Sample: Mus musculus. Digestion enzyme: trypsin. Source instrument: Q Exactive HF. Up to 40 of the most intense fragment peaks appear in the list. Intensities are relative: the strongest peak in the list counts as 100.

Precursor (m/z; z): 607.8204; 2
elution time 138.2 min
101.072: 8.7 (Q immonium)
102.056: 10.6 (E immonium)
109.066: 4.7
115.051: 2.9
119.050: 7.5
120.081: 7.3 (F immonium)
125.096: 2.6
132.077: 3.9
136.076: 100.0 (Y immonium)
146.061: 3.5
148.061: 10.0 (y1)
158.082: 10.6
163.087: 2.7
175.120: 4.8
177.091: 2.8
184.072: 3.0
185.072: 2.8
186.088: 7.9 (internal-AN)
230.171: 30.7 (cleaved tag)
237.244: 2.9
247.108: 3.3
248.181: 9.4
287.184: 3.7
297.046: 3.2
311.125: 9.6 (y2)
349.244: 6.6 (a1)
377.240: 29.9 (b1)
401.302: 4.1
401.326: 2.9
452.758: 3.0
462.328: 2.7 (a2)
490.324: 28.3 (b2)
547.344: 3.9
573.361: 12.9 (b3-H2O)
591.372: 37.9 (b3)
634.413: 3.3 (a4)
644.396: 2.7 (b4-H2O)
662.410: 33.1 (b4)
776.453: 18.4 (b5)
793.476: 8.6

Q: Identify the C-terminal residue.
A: Residue: glutamate (E).

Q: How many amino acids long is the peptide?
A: The peptide has 8 residues.

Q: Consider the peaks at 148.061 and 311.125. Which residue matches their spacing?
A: Observed 163.064, residue mass 163.063, matched to tyrosine (Y).

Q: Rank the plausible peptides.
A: [+229.1629]-FITANQYE
Estimated probability: 99%